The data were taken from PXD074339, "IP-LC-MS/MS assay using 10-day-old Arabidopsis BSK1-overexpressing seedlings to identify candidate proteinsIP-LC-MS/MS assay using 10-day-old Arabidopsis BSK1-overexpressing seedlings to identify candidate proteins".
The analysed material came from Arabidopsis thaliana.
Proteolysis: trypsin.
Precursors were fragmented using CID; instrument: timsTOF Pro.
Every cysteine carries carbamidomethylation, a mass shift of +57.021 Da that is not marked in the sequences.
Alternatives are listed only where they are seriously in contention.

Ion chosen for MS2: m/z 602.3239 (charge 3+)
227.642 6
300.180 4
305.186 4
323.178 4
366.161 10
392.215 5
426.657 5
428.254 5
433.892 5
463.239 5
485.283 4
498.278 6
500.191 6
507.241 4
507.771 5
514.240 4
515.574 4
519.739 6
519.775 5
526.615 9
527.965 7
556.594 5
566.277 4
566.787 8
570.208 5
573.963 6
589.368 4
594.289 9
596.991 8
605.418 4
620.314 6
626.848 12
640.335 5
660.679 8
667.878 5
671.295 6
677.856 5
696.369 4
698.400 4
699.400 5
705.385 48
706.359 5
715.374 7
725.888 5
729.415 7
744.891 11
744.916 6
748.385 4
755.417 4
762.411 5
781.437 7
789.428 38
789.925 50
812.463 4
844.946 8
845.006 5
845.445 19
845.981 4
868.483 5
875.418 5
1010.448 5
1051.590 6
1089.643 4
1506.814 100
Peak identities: 705.39 [y13++], 1506.81 [y14], 789.43 [y15++], 526.62 [y15+++], 696.37 [y13-H2O++], 744.89 [y14-H2O++], 844.95 [y16-NH3++], 789.93 [y15++ M+1]
Match: VQAPGTSIGNLKESFTR [0.55]
Precursor neutral mass: 1803.950 Da